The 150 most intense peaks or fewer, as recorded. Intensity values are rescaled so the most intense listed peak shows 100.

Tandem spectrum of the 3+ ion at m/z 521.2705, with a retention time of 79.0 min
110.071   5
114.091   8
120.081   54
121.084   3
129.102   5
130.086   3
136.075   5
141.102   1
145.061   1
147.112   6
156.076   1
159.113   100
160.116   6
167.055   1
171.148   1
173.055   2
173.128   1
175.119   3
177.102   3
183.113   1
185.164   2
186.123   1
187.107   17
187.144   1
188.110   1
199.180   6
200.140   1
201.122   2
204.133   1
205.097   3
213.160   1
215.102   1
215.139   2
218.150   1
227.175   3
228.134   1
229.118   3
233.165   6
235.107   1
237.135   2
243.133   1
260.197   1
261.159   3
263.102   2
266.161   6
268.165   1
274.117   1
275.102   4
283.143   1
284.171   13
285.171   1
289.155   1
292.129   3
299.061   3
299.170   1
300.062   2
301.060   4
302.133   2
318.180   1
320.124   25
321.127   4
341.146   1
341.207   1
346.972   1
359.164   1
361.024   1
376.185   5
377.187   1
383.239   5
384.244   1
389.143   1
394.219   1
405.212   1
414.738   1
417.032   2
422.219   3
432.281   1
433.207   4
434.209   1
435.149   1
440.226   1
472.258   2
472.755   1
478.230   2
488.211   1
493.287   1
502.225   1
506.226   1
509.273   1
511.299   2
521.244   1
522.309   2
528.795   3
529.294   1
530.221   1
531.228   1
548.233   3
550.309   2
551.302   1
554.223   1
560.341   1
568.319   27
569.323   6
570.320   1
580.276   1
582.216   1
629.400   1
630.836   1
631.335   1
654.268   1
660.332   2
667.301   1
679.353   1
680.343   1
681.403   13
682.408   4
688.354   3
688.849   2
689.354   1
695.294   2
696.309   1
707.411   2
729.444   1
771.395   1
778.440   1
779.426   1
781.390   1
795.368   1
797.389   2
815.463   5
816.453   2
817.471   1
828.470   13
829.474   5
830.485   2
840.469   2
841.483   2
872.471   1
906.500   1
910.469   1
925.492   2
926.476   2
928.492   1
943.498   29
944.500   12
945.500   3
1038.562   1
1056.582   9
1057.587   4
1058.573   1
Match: SVDGFIDFIGQVHK, 0.99
Calculated mass: 1560.7936 Da | Mass error: -2.5 ppm | Matched intensity: 79% | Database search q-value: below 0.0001
Identified fragments: immonium H = 110.07, immonium F = 120.08, immonium F isotope = 121.08, y1-H2O = 129.10, y1-NH3 = 130.09, int. DG-CO = 145.06, y1 = 147.11, a2 = 159.11, a2 isotope = 160.12, int. DG = 173.06, int. GF-CO = 177.10, b2 = 187.11, b2 isotope = 188.11, int. QV-CO = 200.14, int. ID-CO = 201.12, int. GF = 205.10, int. VD = 215.10, int. QV = 228.13, int. ID = 229.12, int. FI-CO = 233.17, int. DF-CO = 235.11, int. VH = 237.14, int. FI = 261.16, int. DF = 263.10, y2-H2O = 266.16, y2 = 284.17, y2 isotope = 285.17, int. IGQ = 299.17, b3 = 302.13, int. GFI = 318.18, int. DGF = 320.12, int. DGF isotope = 321.13, b4-H2O = 341.15, y6++ = 341.21, int. FID = 376.19, int. FID isotope = 377.19, y3 = 383.24, y3 isotope = 384.24, y7++ = 414.74, int. DGFI = 433.21, int. DGFI isotope = 434.21, y8++ = 472.26, y8++ isotope = 472.76, a5 = 478.23, b5-H2O = 488.21, y4-H2O = 493.29, b5 = 506.23, y4 = 511.30, y9++ = 528.80, y9++ isotope = 529.29, y5 = 568.32, y5 isotope = 569.32, y11++ = 630.84, y11++ isotope = 631.34, y12-H2O++ = 679.35, y6 = 681.40, y6 isotope = 682.41, y12++ = 688.35, y7 = 828.47, y7 isotope = 829.47, y8-H2O = 925.49, y8-NH3 = 926.48, y8 = 943.50, y8 isotope = 944.50, y8 2nd isotope = 945.50, y9-H2O = 1038.56, y9 = 1056.58, y9 isotope = 1057.59

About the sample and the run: The sample comes from Nasonia vitripennis. enzyme=trypsin. Data acquired on Q Exactive HF.